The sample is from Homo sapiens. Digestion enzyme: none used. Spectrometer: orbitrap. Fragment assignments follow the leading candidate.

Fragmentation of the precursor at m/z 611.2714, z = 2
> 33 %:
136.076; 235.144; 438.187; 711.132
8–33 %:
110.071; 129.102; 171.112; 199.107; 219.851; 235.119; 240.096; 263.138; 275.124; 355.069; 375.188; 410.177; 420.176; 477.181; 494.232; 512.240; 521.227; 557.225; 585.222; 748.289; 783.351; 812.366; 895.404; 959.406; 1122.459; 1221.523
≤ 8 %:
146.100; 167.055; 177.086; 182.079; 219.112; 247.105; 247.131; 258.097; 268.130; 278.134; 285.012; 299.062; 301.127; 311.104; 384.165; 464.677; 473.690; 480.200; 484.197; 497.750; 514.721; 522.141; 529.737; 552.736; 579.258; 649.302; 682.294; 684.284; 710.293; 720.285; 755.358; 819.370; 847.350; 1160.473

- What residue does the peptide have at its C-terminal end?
  Alanine (A)

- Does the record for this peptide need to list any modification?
  Yes, the peptide bears oxidation on M3.

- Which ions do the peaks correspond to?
  y2 at 177.086, y3 at 278.134, y4 at 375.188, y5 at 512.240, y6 at 649.302, y7 at 812.366, y8 at 959.406, y8++ at 480.200, y9 at 1122.459, b2 at 263.138, b3 at 410.177, b5 at 710.293, b6 at 847.350, y5-H2O at 494.232, y8-CH4SO at 895.404, y9-H2O++ at 552.736, b6-CH4SO at 783.351, a2 at 235.144, a5 at 682.294, prec at 1221.523, int(PT-CO) at 171.112, int(PT) at 199.107, int(HP) at 235.119, int(HH-CO) at 247.131, int(HH) at 275.124, int(YH) at 301.127, int(YM(ox)) at 311.104, int(YHH) at 438.187, int(M(ox)YHH) at 585.222, Imm-H at 110.071, Imm-Y at 136.076

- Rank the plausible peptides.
  1. VYM(ox)YHHPTSA | secure

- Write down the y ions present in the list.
  y2, y3, y4, y5, y6, y7, y8 and y9.

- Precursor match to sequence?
  A theoretical m/z of 611.2715 puts the error at -0.2 ppm.

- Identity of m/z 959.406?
  The ion y8 gives the peak at m/z 959.406; it corresponds to the last 8 residues (MYHHPTSA), charge 1+.

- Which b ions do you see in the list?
  b2, b3, b5 and b6.